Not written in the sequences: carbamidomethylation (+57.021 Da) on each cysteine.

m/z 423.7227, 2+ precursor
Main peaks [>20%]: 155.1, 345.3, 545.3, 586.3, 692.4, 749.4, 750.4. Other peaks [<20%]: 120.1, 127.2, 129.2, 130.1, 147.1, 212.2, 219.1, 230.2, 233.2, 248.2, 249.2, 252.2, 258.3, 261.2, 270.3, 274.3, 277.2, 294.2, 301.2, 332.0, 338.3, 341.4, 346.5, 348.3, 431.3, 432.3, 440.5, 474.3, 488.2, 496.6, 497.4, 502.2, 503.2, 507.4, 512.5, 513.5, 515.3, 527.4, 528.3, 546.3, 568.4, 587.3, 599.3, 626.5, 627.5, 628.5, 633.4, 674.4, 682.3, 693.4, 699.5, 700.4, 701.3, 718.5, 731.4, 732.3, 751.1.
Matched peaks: 147.1 [y1], 248.2 [y2], 345.3 [y3], 545.3 [y5], 692.4 [y6], 749.4 [y7], 155.1 [b2], 431.3 [b4], 502.2 [b5], 599.3 [b6], 700.4 [b7], 230.2 [y2-H2O], 527.4 [y5-H2O], 674.4 [y6-H2O], 731.4 [y7-H2O], 682.3 [b7-H2O], 127.2 [a2], 274.3 [a3], 120.1 [immonium F], 432.3 [b4 isotope], 503.2 [b5 isotope], 546.3 [y5 isotope], 693.4 [y6 isotope], 701.3 [b7 isotope], 750.4 [y7 isotope]
What it could be:
1. PGFEAPTK	0.99
Molecular formula: C39H59N9O12 | Intensity explained: 65% | Cleavages seen: 7 of 7 | Termini: one end was not made by the enzyme

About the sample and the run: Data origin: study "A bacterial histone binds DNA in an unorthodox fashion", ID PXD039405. Sample details: organism: Bdellovibrio bacteriovorus; material: cells; extract: sucrose gradient top fraction (soluble cytosolic proteins); method: LTQ Orbitrap Velos, CID, 120 min stepped gradient. The digesting enzyme was trypsin. Fragmentation used: CID. Expect fragment mass errors of up to 0.5 m/z.